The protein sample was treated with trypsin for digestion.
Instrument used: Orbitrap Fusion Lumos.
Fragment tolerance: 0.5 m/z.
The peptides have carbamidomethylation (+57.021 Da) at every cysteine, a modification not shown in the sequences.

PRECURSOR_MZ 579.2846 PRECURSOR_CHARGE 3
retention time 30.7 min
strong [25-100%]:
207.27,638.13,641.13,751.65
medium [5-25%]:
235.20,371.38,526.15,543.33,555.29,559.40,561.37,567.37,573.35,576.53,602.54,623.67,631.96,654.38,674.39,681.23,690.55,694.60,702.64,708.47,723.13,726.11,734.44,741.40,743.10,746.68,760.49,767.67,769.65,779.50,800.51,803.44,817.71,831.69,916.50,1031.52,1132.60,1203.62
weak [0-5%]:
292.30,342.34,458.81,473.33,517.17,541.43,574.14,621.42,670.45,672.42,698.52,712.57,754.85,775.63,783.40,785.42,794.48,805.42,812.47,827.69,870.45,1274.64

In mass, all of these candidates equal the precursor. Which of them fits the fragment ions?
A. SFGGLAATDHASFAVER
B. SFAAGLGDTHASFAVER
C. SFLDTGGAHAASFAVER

Answer: A
Count of matched b and y ions: 17 for A, 9 for B and 7 for C.

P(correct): 99%
Ion assignments: 621.42 = y5, 708.47 = y6, 779.50 = y7, 916.50 = y8, 458.81 = y8^2, 1031.52 = y9, 1132.60 = y10, 1203.62 = y11, 602.54 = y11^2, 1274.64 = y12, 638.13 = y12^2, 694.60 = y13^2, 723.13 = y14^2, 751.65 = y15^2, 235.20 = b2, 292.30 = b3, 631.96 = b13^2, 207.27 = a2, 573.35 = precursor-18^3